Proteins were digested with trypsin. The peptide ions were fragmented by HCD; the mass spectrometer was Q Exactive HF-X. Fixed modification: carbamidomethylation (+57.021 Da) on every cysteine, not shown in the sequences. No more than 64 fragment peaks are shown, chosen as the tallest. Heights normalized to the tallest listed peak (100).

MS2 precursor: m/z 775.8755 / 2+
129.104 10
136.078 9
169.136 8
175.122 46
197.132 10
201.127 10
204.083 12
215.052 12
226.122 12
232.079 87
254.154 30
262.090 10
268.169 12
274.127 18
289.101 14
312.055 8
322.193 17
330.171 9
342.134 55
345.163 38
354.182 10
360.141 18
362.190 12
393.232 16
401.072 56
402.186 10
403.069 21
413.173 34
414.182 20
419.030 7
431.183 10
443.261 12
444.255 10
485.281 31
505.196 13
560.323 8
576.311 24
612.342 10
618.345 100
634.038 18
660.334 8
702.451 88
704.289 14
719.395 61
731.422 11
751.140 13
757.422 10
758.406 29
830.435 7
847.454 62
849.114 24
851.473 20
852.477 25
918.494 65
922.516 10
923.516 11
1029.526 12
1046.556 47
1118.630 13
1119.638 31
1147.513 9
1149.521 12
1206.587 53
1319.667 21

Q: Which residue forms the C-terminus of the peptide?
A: Arginine, i.e. R.

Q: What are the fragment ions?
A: 618.35 -> y5 | 232.08 -> b2 | 918.49 -> y8 | 847.45 -> y7 | 719.40 -> y6 | 1206.59 -> y10 | 1046.56 -> y9 | 175.12 -> y1 | 345.16 -> b3 | 1319.67 -> y11 | 274.13 -> int(CL) | 360.14 -> int(CQA) | 322.19 -> y2 | 393.23 -> y3 | 289.10 -> int(CQ) | 704.29 -> b6 | 505.20 -> b4 | 204.08 -> a2 | 1029.53 -> y9-NH3 | 226.12 -> int(PQ) | 402.19 -> int(LCQ) | 660.33 -> y11++ | 830.44 -> y7-NH3

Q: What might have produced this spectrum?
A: ACLCQAQTPQAFR
Probability: 0.99

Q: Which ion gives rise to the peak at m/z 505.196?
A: Identity of m/z 505.196: b4 - the first 4 residues (ACLC), charge 1+.

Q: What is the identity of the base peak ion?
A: m/z 618.345 represents y5, namely the last 5 residues (PQAFR), charge 1+.

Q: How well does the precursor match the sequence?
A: Since the calculated m/z is 775.8638, the error works out to +15.1 ppm.